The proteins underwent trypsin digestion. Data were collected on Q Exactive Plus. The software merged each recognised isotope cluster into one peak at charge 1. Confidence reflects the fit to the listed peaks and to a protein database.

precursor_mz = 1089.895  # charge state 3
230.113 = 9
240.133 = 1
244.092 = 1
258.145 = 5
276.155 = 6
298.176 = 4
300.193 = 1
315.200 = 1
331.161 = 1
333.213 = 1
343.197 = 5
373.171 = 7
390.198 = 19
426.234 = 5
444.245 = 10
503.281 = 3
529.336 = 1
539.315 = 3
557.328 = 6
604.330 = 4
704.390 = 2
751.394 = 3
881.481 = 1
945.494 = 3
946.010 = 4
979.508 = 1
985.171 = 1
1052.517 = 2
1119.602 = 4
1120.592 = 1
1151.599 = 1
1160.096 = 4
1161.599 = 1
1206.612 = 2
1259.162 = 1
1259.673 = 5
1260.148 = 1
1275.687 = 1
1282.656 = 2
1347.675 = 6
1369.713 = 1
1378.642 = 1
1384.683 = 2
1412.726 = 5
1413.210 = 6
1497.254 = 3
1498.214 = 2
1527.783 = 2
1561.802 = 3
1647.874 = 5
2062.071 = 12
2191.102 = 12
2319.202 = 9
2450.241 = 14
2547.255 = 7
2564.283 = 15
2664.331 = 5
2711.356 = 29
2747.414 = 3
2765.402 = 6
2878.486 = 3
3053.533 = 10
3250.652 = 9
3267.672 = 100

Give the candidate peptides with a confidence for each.
LTTQLFNMKEGDEISWVRPTGIFTINEK
Reliability: 99%

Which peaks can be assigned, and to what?
ion	m/z
internal-TQ	230.113
internal-NE	244.092
y2-H2O	258.145
y2	276.155
b3-H2O	298.176
internal-TTQ	331.161
internal-TQL	343.197
y3-NH3	373.171
y3	390.198
b4-H2O	426.234
b4	444.245
y4	503.281
a5	529.336
b5-H2O	539.315
b5	557.328
y5	604.330
b6	704.390
y6	751.394
y16 2+	945.494
y10	1119.602
y20-NH3 2+	1151.599
y20 2+	1160.096
b10	1206.612
b22 2+	1259.162
y11	1275.687
y22 2+	1282.656
y23-NH3 2+	1347.675
b12	1378.642
y24 2+	1412.726
y14	1647.874
y18	2062.071
y19	2191.102
y20	2319.202
y21	2450.241
y22-NH3	2547.255
y22	2564.283
b23	2664.331
y23	2711.356
b24-H2O	2747.414
b24	2765.402
b25	2878.486
y26	3053.533
precursor	3267.672

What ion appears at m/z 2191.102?
m/z 2191.102 is due to y19, that is, the last 19 residues (EGDEISWVRPTGIFTINEK), charge 1+.